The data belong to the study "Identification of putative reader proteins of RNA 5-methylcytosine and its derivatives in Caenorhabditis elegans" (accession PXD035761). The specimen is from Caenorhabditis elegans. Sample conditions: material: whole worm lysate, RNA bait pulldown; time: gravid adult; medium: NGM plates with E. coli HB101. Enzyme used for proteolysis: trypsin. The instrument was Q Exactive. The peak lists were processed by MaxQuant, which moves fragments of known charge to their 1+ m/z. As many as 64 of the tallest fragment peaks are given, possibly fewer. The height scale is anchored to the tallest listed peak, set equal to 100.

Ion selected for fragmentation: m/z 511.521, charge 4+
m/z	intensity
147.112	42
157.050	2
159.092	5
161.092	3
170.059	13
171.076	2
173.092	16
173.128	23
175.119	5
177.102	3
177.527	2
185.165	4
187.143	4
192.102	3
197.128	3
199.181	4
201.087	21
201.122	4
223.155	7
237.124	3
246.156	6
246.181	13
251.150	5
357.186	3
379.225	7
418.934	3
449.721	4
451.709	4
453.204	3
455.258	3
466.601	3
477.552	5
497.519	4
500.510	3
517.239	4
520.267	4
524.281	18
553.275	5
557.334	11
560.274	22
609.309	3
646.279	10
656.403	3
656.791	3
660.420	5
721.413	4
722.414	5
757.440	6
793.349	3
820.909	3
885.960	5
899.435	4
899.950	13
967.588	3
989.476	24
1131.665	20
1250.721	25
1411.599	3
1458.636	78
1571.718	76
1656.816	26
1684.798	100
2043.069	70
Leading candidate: GSTRDEFHNREEILIVK
ID confidence: firm
Also possible: none close
Calculated monoisotopic mass: 2042.0545 Da
Intensity explained: 59%
Bonds covered: 9 of 16
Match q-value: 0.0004
Species: Caenorhabditis elegans
Order taken from the database: G1-D5, N9-E12
Peak assignments: 147.112 = y1+, 246.181 = y2+, 557.334 = y9++, 1250.721 = y10+, 466.601 = y11+++, 517.239 = b5+, 646.279 = b6+, 793.349 = b7+, 1458.636 = b12+, 1571.718 = b13+, 1684.798 = b14+, 656.791 = b11-NH3++, 1656.816 = a14+, 2043.069 = parent+